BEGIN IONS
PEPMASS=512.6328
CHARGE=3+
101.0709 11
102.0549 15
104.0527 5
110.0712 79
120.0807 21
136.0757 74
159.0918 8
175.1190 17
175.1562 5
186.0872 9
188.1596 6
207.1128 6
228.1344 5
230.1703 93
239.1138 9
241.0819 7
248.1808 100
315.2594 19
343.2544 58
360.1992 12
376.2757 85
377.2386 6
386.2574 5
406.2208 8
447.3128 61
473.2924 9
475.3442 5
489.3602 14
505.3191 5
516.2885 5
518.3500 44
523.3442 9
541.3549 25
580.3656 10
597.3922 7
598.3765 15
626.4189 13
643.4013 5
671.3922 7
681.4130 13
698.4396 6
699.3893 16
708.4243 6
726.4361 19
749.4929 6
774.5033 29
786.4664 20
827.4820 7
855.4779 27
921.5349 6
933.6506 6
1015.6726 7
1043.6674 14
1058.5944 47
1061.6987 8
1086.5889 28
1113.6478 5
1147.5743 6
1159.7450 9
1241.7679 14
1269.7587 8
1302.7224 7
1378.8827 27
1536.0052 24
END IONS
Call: [TMT6plex]-IPTGQEYAAK[TMT6plex]
Conf.: confident
Modified residues: a TMT 6/10/11-plex tag on the N-terminus and a TMT 6/10/11-plex tag on K10 | Formula: C64[13C]8H116N14[15N]2O20 | Calculated monoisotopic mass: 1534.8761 Da | Bond coverage: 8 of 9 | Source protein: Calcium/calmodulin-dependent protein kinase type II subunit delta (CAMK2D, Q13557) | Residues: 34-43 | Residues the ladder does not order: P2-T3
Identified fragments: 376.2757 y1 | 447.3128 y2 | 518.3500 y3 | 681.4130 y4 | 343.2544 b1 | 541.3549 b3 | 598.3765 b4 | 726.4361 b5 | 855.4779 b6 | 523.3442 b3-18 | 580.3656 b4-18 | 708.4243 b5-18 | 315.2594 a1 | 698.4396 a5 | 827.4820 a6 | 101.0709 imm. Q | 102.0549 imm. E | 136.0757 imm. Y | 230.1703 tag ion

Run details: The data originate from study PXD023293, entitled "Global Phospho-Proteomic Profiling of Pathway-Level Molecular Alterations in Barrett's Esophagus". organism=Homo sapiens. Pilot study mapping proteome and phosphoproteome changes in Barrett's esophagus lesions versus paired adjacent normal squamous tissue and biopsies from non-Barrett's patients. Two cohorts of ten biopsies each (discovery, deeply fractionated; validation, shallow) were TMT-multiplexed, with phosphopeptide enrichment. The protease used was trypsin. Acquired on Q Exactive HF-X. Multiply charged fragments may be listed at their singly charged m/z, since the data were charge-deconvoluted.